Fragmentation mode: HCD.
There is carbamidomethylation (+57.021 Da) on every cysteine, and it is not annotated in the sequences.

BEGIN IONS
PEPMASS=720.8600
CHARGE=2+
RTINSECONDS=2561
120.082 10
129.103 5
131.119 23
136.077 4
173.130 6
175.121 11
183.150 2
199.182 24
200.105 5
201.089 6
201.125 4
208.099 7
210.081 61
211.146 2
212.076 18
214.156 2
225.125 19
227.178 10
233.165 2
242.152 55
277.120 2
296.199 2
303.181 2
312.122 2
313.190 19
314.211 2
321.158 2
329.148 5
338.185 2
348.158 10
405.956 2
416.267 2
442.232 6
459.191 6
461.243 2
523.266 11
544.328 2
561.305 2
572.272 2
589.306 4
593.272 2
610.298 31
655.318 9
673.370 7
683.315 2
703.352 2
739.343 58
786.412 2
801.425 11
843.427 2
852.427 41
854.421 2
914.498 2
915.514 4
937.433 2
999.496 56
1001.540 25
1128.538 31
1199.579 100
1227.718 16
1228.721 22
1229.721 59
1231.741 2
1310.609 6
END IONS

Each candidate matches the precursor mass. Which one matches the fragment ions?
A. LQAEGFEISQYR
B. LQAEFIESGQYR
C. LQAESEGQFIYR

The answer is B. Tally of matched b and y ions: 8 for A, 13 for B and 8 for C.

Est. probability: 90%
Annotated peaks: Imm-F 120.08, Imm-Y 136.08, y1 175.12, int(QA) 200.11, int(AE) 201.09, a2 214.16, b2-NH3 225.13, b2 242.15, int(EF) 277.12, b3 313.19, y2-NH3 321.16, int(QAE) 329.15, y2 338.19, int(AEF) 348.16, b4 442.23, int(AEFI) 461.24, y4 523.27, a5 561.31, b5-NH3 572.27, b5 589.31, y5-NH3 593.27, y5 610.30, y11-H2O²⁺ 655.32, y6 739.34, y7 852.43, y8 999.50, y9 1128.54, y10 1199.58, y11-NH3 1310.61